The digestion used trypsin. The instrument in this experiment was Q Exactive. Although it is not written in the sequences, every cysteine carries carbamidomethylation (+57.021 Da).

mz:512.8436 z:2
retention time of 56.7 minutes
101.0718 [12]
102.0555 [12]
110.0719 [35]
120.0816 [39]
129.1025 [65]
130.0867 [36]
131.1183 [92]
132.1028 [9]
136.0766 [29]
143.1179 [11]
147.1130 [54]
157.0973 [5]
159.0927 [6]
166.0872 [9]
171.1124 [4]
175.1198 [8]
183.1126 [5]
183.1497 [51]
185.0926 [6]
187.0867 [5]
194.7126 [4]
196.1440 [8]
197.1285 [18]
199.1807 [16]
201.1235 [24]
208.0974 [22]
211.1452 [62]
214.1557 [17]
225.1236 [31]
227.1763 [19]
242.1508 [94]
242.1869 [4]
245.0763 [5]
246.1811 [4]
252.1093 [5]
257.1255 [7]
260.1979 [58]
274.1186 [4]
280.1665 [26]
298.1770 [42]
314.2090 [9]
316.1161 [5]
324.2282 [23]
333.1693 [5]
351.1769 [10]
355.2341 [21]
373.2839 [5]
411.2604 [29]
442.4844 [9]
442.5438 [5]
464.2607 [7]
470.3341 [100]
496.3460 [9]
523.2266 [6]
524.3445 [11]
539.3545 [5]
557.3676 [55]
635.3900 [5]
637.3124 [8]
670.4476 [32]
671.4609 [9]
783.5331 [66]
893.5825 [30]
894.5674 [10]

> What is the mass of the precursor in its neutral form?
That works out to 1023.673 Da: (m/z − 1.00728) × 2.

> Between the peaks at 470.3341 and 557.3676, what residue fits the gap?
The separation is 87.0335, consistent with serine (S) at residue mass 87.0320.

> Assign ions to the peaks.
y(4) at 470.3341 | b(2) at 242.1508 | y(7) at 783.5331 | y(1)-H2O at 129.1025 | internal-PI at 211.1452 | y(2) at 260.1979 | y(5) at 557.3676 | y(1) at 147.1130 | internal-PI-CO at 183.1497 | internal-LSP at 298.1770 | y(1)-NH3 at 130.0867 | y(6) at 670.4476 | b(2)-NH3 at 225.1236 | y(8)-H2O at 893.5825 | internal-LLSP at 411.2604 | internal-LSP-H2O at 280.1665 | internal-LS at 201.1235 | internal-PII at 324.2282 | b(3) at 355.2341 | internal-LL at 227.1763 | a(2) at 214.1557 | internal-LL-CO at 199.1807 | Imm-Q at 101.0718 | y(8)-NH3 at 894.5674 | internal-LLS at 314.2090 | internal-SP at 185.0926 | y(5)-H2O at 539.3545 | internal-LS-H2O at 183.1126 | internal-SP-CO at 157.0973 | y(3) at 373.2839 | y(2)-H2O at 242.1869

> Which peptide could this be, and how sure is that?
IQLLSPIIK
P(correct): 99%